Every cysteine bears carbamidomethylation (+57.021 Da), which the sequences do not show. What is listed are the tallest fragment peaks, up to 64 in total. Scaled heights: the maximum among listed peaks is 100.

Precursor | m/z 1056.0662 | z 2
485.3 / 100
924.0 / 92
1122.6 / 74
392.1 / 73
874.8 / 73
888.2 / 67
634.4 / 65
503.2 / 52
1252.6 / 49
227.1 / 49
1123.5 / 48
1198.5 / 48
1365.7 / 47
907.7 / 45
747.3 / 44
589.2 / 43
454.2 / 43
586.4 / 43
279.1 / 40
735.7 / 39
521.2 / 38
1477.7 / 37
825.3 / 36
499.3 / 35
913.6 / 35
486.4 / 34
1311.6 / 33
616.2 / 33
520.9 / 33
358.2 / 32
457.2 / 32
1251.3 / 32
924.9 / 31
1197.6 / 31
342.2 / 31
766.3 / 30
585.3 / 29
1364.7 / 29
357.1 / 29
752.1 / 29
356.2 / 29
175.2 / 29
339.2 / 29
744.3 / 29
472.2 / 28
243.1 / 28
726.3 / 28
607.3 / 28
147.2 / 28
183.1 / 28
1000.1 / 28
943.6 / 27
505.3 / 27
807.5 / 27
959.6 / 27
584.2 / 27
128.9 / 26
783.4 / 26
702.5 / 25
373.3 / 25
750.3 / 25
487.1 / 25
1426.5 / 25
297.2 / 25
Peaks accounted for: 147.2 = y1 | 485.3 = y4 | 586.4 = y5 | 959.6 = y9 | 1122.6 = y10 | 1364.7 = y12 | 1477.7 = y13 | 243.1 = b2 | 521.2 = b4 | 634.4 = b5 | 747.3 = b6 | 503.2 = b4-H2O | 616.2 = b5-H2O | 486.4 = y4 M+1 | 1123.5 = y10 M+1
Rank 1: EIYDLLLEYGNTTTPIKK [99%]
Modified residues: none; Elemental formula: C97H155N21O31; Precursor mass error: -0.9 ppm; Cleavages seen: 9 of 17; Protein match: Heavy-metal chelation domain-containing protein (Tery_4584, Q10W14); Location: 8-25; Species: Trichodesmium erythraeum; Neutral mass: 2110.118 Da

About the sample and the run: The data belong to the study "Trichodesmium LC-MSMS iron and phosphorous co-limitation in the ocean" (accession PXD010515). Biological source: Trichodesmium erythraeum IMS101. Experimental condition: strain: IMS101. The proteins were cleaved with trypsin. The instrument was Orbitrap Fusion. Fragment masses are of low resolution, good to about 0.5 m/z.